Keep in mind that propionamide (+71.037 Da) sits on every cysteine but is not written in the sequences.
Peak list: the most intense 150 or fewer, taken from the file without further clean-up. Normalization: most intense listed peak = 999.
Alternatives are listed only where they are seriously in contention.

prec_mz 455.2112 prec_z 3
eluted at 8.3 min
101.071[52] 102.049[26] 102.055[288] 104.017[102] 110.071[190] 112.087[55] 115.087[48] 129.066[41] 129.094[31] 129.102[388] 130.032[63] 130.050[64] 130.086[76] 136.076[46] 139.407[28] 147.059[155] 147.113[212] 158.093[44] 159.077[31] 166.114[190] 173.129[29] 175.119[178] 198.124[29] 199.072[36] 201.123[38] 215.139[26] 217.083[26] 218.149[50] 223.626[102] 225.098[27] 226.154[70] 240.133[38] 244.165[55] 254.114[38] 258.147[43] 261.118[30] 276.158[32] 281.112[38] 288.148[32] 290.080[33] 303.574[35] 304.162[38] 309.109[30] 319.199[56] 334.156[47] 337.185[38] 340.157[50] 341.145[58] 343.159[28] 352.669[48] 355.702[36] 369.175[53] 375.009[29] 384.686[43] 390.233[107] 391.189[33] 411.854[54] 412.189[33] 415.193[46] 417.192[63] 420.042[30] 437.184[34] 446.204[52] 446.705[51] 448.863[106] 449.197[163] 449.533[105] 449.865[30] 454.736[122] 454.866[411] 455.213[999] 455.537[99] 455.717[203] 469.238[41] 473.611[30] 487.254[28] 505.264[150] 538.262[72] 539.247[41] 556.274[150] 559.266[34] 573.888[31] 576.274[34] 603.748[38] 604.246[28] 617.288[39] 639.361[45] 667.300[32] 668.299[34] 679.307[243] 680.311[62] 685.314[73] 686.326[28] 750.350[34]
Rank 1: KPENSECDATAK [almost certain, 99%]
Mods: only the fixed ones
Molecular formula: C54H90N16O23S
Theoretical neutral mass: 1362.6085 Da
Explained intensity: 31%
Bond coverage: 9 of 11
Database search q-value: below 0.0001
Measured neutral mass: 1362.612 Da
Fragment assignments: Imm-E 102.055, y1-18 129.102, y1-17 130.086, y1 147.113, y2-17 201.123, y2 218.149, b2 226.154, y3 319.199, b6-18^2+ 334.156, b3-18 337.185, y6^2+ 340.157, int(PEN) 341.145, b6^2+ 343.159, y4 390.233, b4 469.238, y5-18 487.254, y5 505.264, b5-18 538.262, b5-17 539.247, b5 556.274, b6-18 667.300, y6 679.307, y6 M+1 680.311, b6 685.314

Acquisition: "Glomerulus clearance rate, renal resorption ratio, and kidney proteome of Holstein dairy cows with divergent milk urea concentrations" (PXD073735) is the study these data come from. The specimen is from Bos taurus. The sample: strain: German Holstein; material: kidney cortex and medulla; medium: total mixed ration, 15% crude protein. Digestion: trypsin. Analysis was carried out on Q Exactive HF.